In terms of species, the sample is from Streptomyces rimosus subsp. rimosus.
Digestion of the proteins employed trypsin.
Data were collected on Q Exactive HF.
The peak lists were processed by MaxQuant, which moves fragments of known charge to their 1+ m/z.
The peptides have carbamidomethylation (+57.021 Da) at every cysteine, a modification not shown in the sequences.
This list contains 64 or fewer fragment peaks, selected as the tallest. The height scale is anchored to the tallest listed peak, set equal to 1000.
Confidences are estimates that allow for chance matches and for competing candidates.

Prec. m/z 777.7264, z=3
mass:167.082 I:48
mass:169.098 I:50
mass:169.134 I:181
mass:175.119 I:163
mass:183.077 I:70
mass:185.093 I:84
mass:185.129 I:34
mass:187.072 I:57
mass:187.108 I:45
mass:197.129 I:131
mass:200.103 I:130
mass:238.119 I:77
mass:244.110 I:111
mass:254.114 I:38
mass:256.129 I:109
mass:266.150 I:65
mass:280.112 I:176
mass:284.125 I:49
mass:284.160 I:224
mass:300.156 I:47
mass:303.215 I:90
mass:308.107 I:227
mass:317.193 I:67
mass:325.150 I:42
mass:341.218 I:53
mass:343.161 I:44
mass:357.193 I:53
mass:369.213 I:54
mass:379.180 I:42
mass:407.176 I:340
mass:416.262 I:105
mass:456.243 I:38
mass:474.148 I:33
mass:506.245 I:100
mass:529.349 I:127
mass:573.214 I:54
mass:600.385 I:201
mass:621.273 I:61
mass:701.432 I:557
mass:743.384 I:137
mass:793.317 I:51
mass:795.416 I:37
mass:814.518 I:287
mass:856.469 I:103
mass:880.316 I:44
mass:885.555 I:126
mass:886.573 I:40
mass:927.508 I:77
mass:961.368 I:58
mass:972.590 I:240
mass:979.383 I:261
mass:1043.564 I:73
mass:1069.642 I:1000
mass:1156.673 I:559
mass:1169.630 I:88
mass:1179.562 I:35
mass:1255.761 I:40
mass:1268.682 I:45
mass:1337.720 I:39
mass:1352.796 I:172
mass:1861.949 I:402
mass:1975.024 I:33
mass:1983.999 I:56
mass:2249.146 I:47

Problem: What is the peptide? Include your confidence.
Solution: CFVVDGDGEPVSPSAITALVAAR (0.99)

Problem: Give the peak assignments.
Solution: 167.082: int SP-18, 169.098: int VS-18, 169.134: int PV-28, 175.119: y1, 185.093: int SP, 185.129: int AI, 187.072: int GE, 187.108: int VS, 197.129: int PV, 238.119: int PSA-18, 256.129: int PSA, 266.150: int PVS-18, 280.112: a2, 284.125: int GEP, 284.160: int PVS, 308.107: b2, 317.193: y3, 343.161: int SPSA, 369.213: int PSAI, 379.180: a3, 407.176: b3, 416.262: y4, 506.245: b4, 529.349: y5, 600.385: y6, 621.273: b5, 701.432: y7, 793.317: b7, 814.518: y8, 885.555: y9, 961.368: b9-18, 972.590: y10, 979.383: b9, 1069.642: y11, 1156.673: y12, 1352.796: y14

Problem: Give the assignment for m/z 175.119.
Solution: Ion y1 is the peak at m/z 175.119: the last residue (R), charge 1+.

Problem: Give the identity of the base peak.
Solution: The ion y11 accounts for m/z 1069.642: the last 11 residues (PSAITALVAAR), charge 1+.